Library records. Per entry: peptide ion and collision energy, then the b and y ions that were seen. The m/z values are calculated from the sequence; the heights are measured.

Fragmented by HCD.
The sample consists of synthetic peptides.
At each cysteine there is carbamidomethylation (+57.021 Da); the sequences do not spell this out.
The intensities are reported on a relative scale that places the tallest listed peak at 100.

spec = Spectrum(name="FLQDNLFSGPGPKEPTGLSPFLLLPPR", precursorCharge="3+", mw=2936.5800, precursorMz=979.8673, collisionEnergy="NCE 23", mz_values=[175.119,261.160,272.172,369.224,389.218,476.803,482.309,504.245,520.319,595.393,618.288,701.362,704.422,708.477,731.372,765.883,768.943,814.409,864.933,878.441,881.517,949.986,952.598,958.554,965.473,987.065,993.502,1030.581,1039.630,1104.115,1209.735,1217.678,1228.647,1275.192,1285.189,1339.221,1407.836,1530.759], intensity_values=[9,30,7,100,20,30,22,15,9,19,9,5,31,8,20,17,5,7,10,12,10,11,65,17,16,22,20,29,38,22,9,11,8,19,14,11,14,9], ann=["y1","b2","y2","y3","b3","y8++","y4","b4","y9++","y5","b5","b13++","y13++","y6","b6","b14++","y14++","b15++","b16++","b7","y16++","b18++","y8","y18++","b8","y19++","b19++","y20++","y9","y21++","y11","y23++","b23++","y24++","b24++","y25++","y13","b14"])

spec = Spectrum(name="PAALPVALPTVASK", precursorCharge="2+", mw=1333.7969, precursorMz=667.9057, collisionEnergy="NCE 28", mz_values=[147.113,169.097,234.145,240.134,305.182,353.218,450.271,491.800,548.342,549.340,602.351,620.377,715.435,733.461,786.472,885.540,982.593,1095.677,1166.714,1237.751], intensity_values=[2,11,1,57,2,50,3,9,3,2,14,2,4,2,6,3,100,4,5,1], ann=["y1","b2","y2","b3","y3","b4","b5","y10++","y11++","b6","y6","b7","y7","b8","y8","y9","y10","y11","y12","y13"])

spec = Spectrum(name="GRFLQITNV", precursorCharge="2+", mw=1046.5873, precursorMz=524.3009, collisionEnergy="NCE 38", mz_values=[118.086,214.130,232.129,237.645,301.674,333.177,358.216,361.198,408.740,474.282,602.341,715.425,816.473,930.516], intensity_values=[10,7,18,1,7,2,1,9,5,28,100,18,9,8], ann=["y1","b2","y2","b4++","b5++","y3","b6++","b3","b7++","b4","b5","b6","b7","b8"])

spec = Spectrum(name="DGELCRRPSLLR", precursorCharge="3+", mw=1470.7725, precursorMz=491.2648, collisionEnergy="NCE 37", mz_values=[173.056,175.119,288.203,293.190,302.098,371.240,401.287,415.182,444.211,449.291,488.319,529.306,536.254,585.372,585.848,592.796,649.338,731.314], intensity_values=[32,89,12,12,36,20,14,3,19,3,21,5,15,100,3,22,18,2], ann=["b2","y1","y2","y5++","b3","y6++","y3","b4","b7++","y7++","y4","y8++","b9++","y5","y9++","b10++","b11++","b6"])

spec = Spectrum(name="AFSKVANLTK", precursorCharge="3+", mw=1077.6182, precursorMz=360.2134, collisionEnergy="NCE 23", mz_values=[147.113,181.126,219.113,238.147,248.160,267.158,273.666,302.676,306.145,323.200,359.698,361.245,387.248,430.764,434.240,475.287,504.298,533.308,546.325,604.345,645.393,718.388,773.488,831.472,860.520], intensity_values=[5,1,9,1,6,1,1,1,1,1,1,4,11,100,1,5,58,2,18,1,39,1,3,1,1], ann=["y1","y3++","b2","y4++","y2","b5++","y5++","b6++","b3","y6++","b7++","y3","y7++","y8++","b4","y4","y9++","b5","y5","b6","y6","b7","y7","b8","y8"])

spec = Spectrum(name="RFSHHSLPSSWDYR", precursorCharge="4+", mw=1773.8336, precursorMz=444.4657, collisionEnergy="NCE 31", mz_values=[175.119,333.167,338.182,376.683,433.225,453.209,481.751,525.267,528.268,639.289,665.327,726.321,752.359,813.353,865.443], intensity_values=[21,19,100,65,43,61,6,7,26,22,6,11,6,2,18], ann=["y1","b5++","y2","b6++","b7++","y3","b8++","b9++","b4","y4","b5","y5","b6","y6","b7"])

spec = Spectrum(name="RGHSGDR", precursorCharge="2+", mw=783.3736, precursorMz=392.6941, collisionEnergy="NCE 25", mz_values=[175.119,286.133,305.638,314.644,351.189,434.199,571.258,610.269,628.280], intensity_values=[92,3,8,6,4,8,8,100,34], ann=["y1","y5++","b6++","y6++","b3","y4","y5","b6","y6"])

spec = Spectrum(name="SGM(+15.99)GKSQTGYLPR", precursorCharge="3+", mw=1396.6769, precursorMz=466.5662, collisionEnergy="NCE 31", mz_values=[136.589,145.061,175.119,193.132,239.110,272.172,274.663,282.626,292.096,303.174,346.655,349.118,353.698,385.256,425.690,477.213,525.291,548.319,553.801,564.245,605.341,612.290,627.319,655.830,692.303,706.388,793.351,834.447,850.372,921.479,1013.436,1049.574,1106.595], intensity_values=[2,24,13,3,1,59,4,1,8,2,2,2,2,52,1,5,6,49,43,3,100,1,28,15,7,45,1,9,5,27,1,1,2], ann=["y2++","b2","y1","y3++","b5++","y2","y4++","b6++","b3","y5++","b7++","b4","y6++","y3","b9++","b5","y9++","y4","y10++","b6","y5","b12++","y11++","y12++","b7","y6","b8","y7","b9","y8","b10","y9","y10"])

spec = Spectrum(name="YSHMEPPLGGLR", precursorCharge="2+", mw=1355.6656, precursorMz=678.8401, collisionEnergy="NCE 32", mz_values=[175.119,251.103,288.203,345.224,355.221,388.162,402.246,485.263,515.330,519.202,553.792,597.308,612.383,648.245,709.436,745.297,838.478,955.434,969.519,1069.477,1106.578,1182.561,1193.609], intensity_values=[8,1,2,1,2,27,3,1,1,8,27,5,6,14,100,1,30,1,33,1,3,1,1], ann=["y1","b2","y2","y3","y7++","b3","y4","y9++","y5","b4","y10++","y11++","y6","b5","y7","b6","y8","b8","y9","b10","y10","b11","y11"])

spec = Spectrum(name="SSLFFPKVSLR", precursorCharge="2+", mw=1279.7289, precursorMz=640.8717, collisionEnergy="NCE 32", mz_values=[175.071,175.119,288.155,301.703,350.229,375.235,423.763,435.224,474.303,497.298,553.840,582.292,597.356,602.398,679.345,699.451,846.520,906.508,993.588,1106.672,1193.704], intensity_values=[5,5,25,1,15,5,14,12,6,9,9,1,4,5,1,100,37,1,23,3,1], ann=["b2","y1","b3","y5++","y6++","y3","y7++","b4","y4","y8++","y9++","b5","y10++","y5","b6","y6","y7","b8","y8","y9","y10"])

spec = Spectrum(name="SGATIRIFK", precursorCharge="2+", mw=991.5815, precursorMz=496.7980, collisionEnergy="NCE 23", mz_values=[145.061,147.113,216.098,294.181,317.146,350.211,389.253,407.265,423.745,424.771,453.282,563.366,586.331,676.450,699.415,777.498,846.483,848.535,905.557], intensity_values=[29,62,32,37,20,6,32,13,7,62,55,32,22,41,52,79,100,21,11], ann=["b2","y1","b3","y2","b4","b7++","y6++","y3","b8++","y7++","y8++","y4","b6","y5","b7","y6","b8","y7","y8"])